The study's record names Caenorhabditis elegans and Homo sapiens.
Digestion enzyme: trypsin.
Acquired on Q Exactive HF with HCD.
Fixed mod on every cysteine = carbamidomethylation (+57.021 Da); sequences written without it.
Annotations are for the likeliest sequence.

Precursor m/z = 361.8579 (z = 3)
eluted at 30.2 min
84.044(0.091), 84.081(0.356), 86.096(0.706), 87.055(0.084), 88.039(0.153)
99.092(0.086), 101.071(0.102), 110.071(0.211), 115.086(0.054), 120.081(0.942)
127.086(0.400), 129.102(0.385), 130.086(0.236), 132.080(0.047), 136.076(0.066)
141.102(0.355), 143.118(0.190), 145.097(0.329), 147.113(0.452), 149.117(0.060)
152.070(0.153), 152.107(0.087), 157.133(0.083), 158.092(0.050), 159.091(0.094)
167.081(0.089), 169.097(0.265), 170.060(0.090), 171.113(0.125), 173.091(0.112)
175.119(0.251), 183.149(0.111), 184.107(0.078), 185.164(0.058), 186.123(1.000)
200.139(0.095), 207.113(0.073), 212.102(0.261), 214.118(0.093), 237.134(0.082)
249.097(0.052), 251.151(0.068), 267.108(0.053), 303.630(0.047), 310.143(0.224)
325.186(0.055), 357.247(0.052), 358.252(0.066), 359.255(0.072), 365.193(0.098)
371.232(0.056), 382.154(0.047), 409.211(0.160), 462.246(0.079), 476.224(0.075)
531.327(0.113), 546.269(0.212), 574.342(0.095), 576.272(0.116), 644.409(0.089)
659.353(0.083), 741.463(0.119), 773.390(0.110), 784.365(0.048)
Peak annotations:
147.11 → y1 +K
310.14 → y2 +M(diox)
409.21 → y3 +V
546.27 → y4 +H
659.35 → y5 +L
773.39 → y6 +N
214.12 → b2 +NV
129.10 → y1-H2O
130.09 → y1-NH3
87.06 → a1
186.12 → a2
325.19 → int(PNL)
365.19 → int(NLH)
462.25 → int(PNLH)
84.08 → imm K-NH3
86.10 → imm L/I
110.07 → imm H
Suggested sequence: NVPNLHVM(diox)K
P(correct): 90%
Calculated monoisotopic mass: 1082.5543 Da; Cleavages seen: 7 of 8; Neutral mass: 1082.552 Da; Residues whose order the peaks leave open: N1-V2